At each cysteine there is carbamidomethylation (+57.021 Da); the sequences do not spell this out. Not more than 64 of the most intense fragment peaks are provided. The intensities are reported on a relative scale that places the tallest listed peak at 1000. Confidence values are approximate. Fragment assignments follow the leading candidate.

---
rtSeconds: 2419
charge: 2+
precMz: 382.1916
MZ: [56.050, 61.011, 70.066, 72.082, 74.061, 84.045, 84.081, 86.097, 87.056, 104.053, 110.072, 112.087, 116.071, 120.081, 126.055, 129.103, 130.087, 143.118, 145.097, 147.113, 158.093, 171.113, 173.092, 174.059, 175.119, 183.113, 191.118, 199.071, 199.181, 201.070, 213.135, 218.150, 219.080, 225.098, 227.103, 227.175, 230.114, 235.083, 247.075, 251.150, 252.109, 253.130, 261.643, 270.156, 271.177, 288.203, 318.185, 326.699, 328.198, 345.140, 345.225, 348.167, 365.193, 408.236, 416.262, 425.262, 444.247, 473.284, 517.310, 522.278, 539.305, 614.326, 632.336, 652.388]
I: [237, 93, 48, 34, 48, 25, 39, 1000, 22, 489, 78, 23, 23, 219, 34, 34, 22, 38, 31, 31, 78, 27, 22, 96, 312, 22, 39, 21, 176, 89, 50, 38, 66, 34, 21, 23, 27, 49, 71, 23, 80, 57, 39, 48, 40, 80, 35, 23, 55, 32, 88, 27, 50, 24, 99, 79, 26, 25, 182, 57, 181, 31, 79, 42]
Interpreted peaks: y1 175.119, y2 288.203, y3 345.225, y4 416.262, y5 517.310, y6 632.336, b2 247.075, y1-NH3 158.093, y2-NH3 271.177, y3-NH3 328.198, y6-H2O 614.326, a2 219.080, internal GI-CO 143.118, internal TA-CO 145.097, internal GI 171.113, internal TA 173.092, internal TAG 230.114, internal DTAG 345.140, imm. T 74.061, imm. L/I 86.097, imm. M 104.053, imm. R-NH3 112.087
Peptide candidates:
1) MDTAGIR - confident
Mods: none; Elemental formula: C30H54N10O11S; Theoretical neutral mass: 762.3694 Da; Error: -1.0 ppm; Matched intensity: 55%; Bonds covered: 6 of 6; Protein match: ATP-dependent protease ATPase subunit HslU (hslU, P63796); Position in protein: 1-7; Taxon: Staphylococcus aureus; Precursor neutral mass: 762.369 Da

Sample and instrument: Species of origin: Staphylococcus aureus. Sample details: strain: SA191REV (sequence type 239); material: cells; medium: LB. The digesting enzyme was trypsin. The experiment used Q Exactive HF as its mass spectrometer.